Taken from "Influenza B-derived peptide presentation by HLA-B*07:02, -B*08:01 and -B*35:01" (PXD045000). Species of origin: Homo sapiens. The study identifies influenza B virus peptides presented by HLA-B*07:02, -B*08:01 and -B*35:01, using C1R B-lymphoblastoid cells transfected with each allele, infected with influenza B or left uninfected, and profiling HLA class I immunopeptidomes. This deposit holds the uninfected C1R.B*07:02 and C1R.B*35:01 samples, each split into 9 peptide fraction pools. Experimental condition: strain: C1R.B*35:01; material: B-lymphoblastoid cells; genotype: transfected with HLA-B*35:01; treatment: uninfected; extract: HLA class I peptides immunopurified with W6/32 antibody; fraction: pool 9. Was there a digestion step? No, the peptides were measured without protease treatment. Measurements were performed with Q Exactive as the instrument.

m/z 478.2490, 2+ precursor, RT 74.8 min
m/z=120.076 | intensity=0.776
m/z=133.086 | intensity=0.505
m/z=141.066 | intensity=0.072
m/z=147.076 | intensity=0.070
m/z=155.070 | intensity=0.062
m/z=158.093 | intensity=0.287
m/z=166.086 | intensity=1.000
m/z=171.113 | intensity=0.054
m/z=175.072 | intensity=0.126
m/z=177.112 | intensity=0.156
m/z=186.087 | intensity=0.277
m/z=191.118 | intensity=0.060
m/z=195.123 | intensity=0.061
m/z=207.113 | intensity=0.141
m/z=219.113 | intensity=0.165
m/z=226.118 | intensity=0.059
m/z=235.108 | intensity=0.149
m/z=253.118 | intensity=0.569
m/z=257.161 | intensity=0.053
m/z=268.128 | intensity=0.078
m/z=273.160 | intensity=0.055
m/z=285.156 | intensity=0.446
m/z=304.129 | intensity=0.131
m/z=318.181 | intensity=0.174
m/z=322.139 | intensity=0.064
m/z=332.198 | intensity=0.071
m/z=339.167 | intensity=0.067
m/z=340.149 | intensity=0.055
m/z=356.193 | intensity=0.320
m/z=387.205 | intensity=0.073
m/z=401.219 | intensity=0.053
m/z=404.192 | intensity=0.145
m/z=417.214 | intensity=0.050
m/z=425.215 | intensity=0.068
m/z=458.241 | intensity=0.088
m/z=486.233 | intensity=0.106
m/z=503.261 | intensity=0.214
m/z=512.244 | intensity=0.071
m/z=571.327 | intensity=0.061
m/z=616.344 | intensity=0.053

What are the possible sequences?
NAVAFLSSF
P(correct): 99%

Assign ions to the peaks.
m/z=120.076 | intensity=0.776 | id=unknown
m/z=133.086 | intensity=0.505 | id=unknown
m/z=141.066 | intensity=0.072 | id=unknown
m/z=147.076 | intensity=0.070 | id=int SS-CO
m/z=155.070 | intensity=0.062 | id=unknown
m/z=158.093 | intensity=0.287 | id=a2
m/z=166.086 | intensity=1.000 | id=y1
m/z=171.113 | intensity=0.054 | id=int AV
m/z=175.072 | intensity=0.126 | id=int SS
m/z=177.112 | intensity=0.156 | id=unknown
m/z=186.087 | intensity=0.277 | id=b2
m/z=191.118 | intensity=0.060 | id=int AF-CO
m/z=195.123 | intensity=0.061 | id=unknown
m/z=207.113 | intensity=0.141 | id=unknown
m/z=219.113 | intensity=0.165 | id=int AF
m/z=226.118 | intensity=0.059 | id=unknown
m/z=235.108 | intensity=0.149 | id=y2-H2O
m/z=253.118 | intensity=0.569 | id=y2
m/z=257.161 | intensity=0.053 | id=a3
m/z=268.128 | intensity=0.078 | id=b3-NH3
m/z=273.160 | intensity=0.055 | id=unknown
m/z=285.156 | intensity=0.446 | id=b3
m/z=304.129 | intensity=0.131 | id=unknown
m/z=318.181 | intensity=0.174 | id=int VAF
m/z=322.139 | intensity=0.064 | id=y3-H2O
m/z=332.198 | intensity=0.071 | id=int AFL
m/z=339.167 | intensity=0.067 | id=b4-NH3
m/z=340.149 | intensity=0.055 | id=y3
m/z=356.193 | intensity=0.320 | id=b4
m/z=387.205 | intensity=0.073 | id=unknown
m/z=401.219 | intensity=0.053 | id=unknown
m/z=404.192 | intensity=0.145 | id=unknown
m/z=417.214 | intensity=0.050 | id=unknown
m/z=425.215 | intensity=0.068 | id=unknown
m/z=458.241 | intensity=0.088 | id=unknown
m/z=486.233 | intensity=0.106 | id=b5-NH3
m/z=503.261 | intensity=0.214 | id=b5
m/z=512.244 | intensity=0.071 | id=unknown
m/z=571.327 | intensity=0.061 | id=unknown
m/z=616.344 | intensity=0.053 | id=b6

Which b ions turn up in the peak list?
b2, b3, b4, b5 and b6.

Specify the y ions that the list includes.
y1, y2 and y3.

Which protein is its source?
Proteasome assembly chaperone 1 (PSMG1, O95456), residues 78 to 86.